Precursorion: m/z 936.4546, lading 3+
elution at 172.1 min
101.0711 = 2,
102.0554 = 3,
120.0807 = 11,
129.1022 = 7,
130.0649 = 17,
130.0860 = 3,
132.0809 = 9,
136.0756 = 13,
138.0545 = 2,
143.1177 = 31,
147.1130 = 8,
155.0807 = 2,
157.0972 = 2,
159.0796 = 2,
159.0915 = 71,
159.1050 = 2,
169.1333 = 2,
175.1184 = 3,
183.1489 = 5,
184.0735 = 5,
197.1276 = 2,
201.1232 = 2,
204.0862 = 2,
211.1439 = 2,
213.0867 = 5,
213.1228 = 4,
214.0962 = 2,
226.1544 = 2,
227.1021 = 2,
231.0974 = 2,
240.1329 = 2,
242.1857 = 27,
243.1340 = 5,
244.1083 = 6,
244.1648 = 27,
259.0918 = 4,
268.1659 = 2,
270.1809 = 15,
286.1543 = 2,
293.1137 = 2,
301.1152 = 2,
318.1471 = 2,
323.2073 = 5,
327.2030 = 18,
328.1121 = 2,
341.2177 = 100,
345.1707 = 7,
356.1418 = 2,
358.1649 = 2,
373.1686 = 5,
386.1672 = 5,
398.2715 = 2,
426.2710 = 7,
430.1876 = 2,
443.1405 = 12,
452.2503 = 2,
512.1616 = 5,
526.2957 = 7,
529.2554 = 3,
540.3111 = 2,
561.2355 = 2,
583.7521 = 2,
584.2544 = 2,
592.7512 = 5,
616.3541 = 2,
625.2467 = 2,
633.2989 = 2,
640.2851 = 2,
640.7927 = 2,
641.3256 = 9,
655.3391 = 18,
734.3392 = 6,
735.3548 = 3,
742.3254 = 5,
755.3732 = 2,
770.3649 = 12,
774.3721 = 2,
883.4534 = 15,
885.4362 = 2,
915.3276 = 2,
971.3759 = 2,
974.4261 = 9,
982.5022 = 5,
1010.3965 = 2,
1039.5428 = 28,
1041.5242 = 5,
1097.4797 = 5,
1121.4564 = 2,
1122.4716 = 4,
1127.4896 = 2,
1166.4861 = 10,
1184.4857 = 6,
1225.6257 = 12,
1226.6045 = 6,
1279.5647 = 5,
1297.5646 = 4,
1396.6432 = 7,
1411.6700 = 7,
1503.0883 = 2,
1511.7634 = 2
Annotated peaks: 147.1130 -> y1 | 244.1648 -> y2 | 341.2177 -> y3 | 526.2957 -> y5 | 641.3256 -> y6 | 770.3649 -> y7 | 883.4534 -> y8 | 1039.5428 -> y10 | 1225.6257 -> y11 | 270.1809 -> b2 | 327.2030 -> b3 | 426.2710 -> b4 | 540.3111 -> b5 | 655.3391 -> b6 | 1097.4797 -> b10 | 1184.4857 -> b11 | 1396.6432 -> b13 | 129.1022 -> y1-H2O | 130.0860 -> y1-NH3 | 226.1544 -> y2-H2O | 323.2073 -> y3-H2O | 452.2503 -> y4-NH3 | 735.3548 -> b7-NH3 | 1166.4861 -> b11-H2O | 1279.5647 -> b12-H2O | 143.1177 -> a1 | 242.1857 -> a2 | 157.0972 -> internal VG | 201.1232 -> internal SL | 213.0867 -> internal DP | 243.1340 -> internal IE | 244.1083 -> internal WG | 286.1543 -> internal VW | 301.1152 -> internal DGQ | 328.1121 -> internal DPD | 345.1707 -> internal WW-CO | 373.1686 -> internal WW | 386.1672 -> internal GVND | 430.1876 -> internal WWG | 443.1405 -> internal DPDD | 529.2554 -> internal VWWG | 101.0711 -> imm. Q | 102.0554 -> imm. E | 159.0915 -> imm. W
Peptide: (cam)-IVGVNDPDDDSLVWWGVIEDGQPPK
Certainty: 75%

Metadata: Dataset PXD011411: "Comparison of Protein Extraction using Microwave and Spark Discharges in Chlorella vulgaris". The specimen is from Chlorella vulgaris. Recorded for this sample: material: whole cells; treatment: spark discharge; extract: pellet; time: directly processed. Cleaved with trypsin. For these measurements the instrument was Q Exactive and fragmentation was done by HCD.